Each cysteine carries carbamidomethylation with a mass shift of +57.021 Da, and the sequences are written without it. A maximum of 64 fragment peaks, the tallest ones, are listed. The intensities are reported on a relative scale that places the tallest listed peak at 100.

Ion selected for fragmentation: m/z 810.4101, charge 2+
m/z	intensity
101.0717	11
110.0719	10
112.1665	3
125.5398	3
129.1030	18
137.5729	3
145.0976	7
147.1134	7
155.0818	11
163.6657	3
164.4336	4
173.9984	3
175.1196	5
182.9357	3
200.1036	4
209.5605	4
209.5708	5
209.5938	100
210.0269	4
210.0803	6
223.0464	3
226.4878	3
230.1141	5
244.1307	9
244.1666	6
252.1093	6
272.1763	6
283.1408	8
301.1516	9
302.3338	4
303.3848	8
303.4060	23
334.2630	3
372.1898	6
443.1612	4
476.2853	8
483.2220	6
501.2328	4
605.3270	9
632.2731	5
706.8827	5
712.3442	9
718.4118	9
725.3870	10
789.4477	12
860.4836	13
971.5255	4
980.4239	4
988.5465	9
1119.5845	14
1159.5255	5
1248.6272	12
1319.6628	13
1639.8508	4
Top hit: ATQAEMQAALESNKK, probability 99%
PTMs: none | Theoretical neutral mass: 1618.7985 Da | Precursor error: +4.4 ppm | Share of listed intensity explained: 41% | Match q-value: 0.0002 | Neutral mass: 1618.806 Da | Order taken from the database: A1-Q3, S12-K14
Peak identities: 147.1134 is y1; 476.2853 is y4; 605.3270 is y5; 718.4118 is y6; 789.4477 is y7; 860.4836 is y8; 988.5465 is y9; 1119.5845 is y10; 1248.6272 is y11; 1319.6628 is y12; 301.1516 is b3; 372.1898 is b4; 501.2328 is b5; 632.2731 is b6; 129.1030 is y1-H2O; 971.5255 is y9-NH3; 155.0818 is b2-H2O; 283.1408 is b3-H2O; 483.2220 is b5-H2O; 145.0976 is a2; 101.0717 is Q immonium

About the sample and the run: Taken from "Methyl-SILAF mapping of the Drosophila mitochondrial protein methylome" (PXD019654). Sample: Drosophila melanogaster. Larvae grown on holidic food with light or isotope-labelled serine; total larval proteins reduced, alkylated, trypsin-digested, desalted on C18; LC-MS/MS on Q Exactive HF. Protease used: trypsin. MS2 fragmentation method: HCD.